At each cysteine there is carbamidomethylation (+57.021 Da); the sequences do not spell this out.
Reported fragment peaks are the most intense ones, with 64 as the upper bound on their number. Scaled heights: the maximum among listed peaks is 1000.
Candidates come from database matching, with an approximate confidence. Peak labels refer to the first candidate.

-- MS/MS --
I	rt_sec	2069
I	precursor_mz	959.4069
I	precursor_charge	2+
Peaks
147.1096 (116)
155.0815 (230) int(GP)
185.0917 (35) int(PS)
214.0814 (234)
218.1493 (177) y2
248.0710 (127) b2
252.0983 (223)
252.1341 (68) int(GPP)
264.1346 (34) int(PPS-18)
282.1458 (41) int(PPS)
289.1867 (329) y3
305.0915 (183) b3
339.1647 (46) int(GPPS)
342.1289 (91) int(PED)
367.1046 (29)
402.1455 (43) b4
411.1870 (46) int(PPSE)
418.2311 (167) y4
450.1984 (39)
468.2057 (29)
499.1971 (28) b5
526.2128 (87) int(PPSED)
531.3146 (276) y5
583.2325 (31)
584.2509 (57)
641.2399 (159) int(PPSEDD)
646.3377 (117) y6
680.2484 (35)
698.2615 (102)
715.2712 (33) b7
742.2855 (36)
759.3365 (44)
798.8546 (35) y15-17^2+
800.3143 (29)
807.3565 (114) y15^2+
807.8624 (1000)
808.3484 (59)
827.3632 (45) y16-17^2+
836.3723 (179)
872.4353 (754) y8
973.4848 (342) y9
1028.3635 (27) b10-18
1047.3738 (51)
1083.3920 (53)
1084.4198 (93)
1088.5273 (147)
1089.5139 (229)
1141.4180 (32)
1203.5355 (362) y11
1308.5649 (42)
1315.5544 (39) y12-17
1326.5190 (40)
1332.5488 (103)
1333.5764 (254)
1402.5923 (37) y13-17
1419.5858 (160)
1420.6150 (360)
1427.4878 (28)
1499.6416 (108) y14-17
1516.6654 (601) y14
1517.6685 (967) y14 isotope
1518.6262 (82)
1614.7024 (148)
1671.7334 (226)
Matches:
#1 SCGPPSEDDTPEDLEAAK | 99%
Mods: only the fixed ones
Calculated mass: 1916.7946 Da
Intensity explained: 57%
Backbone bonds with an ion: 12 of 17
Protein match: Arginine N-methyltransferase 2 (SMACR_08035, A0A8S8ZNS4)
Species: Sordaria macrospora
Measured neutral mass: 1916.799 Da

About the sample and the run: This sample is of Sordaria macrospora origin. Conditions of this sample: strain: R19027 (wild type); genotype: wild type; genome: PRJNA391581; material: mycelium; time: 7 days; medium: BMM liquid medium; method: trypsin digestion, pH 8. Protein digestion was performed with trypsin.